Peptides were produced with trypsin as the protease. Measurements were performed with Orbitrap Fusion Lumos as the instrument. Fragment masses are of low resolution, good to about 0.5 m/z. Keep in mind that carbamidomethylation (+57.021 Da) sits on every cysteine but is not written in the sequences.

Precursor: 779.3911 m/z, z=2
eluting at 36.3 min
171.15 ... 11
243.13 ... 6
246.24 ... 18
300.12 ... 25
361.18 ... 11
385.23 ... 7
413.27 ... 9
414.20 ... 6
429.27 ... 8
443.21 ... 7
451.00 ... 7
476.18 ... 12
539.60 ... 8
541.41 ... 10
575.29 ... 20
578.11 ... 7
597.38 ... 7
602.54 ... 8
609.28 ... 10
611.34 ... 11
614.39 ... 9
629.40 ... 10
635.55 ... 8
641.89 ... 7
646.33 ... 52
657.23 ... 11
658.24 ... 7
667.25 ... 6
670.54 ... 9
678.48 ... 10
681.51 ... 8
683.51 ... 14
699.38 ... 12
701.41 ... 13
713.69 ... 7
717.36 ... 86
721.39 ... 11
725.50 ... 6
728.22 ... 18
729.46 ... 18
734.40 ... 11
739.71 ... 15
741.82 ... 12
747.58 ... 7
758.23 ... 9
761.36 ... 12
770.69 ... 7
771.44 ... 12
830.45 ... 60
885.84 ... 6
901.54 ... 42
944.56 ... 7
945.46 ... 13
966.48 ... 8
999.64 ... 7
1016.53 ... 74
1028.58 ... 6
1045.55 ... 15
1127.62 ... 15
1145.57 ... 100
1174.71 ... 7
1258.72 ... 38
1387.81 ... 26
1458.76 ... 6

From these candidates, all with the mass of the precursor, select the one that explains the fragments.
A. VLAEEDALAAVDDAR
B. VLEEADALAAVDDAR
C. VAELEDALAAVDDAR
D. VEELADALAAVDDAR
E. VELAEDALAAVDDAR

It's C: VAELEDALAAVDDAR. Matched b and y ions per candidate: 16 for A, 15 for B, 21 for C, 14 for D and 17 for E.

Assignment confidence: near certain
Peak annotations: 246.24 -> y2 | 361.18 -> y3 | 476.18 -> y4 | 575.29 -> y5 | 646.33 -> y6 | 717.36 -> y7 | 830.45 -> y8 | 901.54 -> y9 | 1016.53 -> y10 | 1145.57 -> y11 | 1258.72 -> y12 | 1387.81 -> y13 | 1458.76 -> y14 | 171.15 -> b2 | 300.12 -> b3 | 413.27 -> b4 | 657.23 -> b6 | 728.22 -> b7 | 699.38 -> y7-H2O | 999.64 -> y10-NH3 | 1127.62 -> y11-H2O | 966.48 -> b10-NH3 | 385.23 -> a4 | 629.40 -> a6 or y6-NH3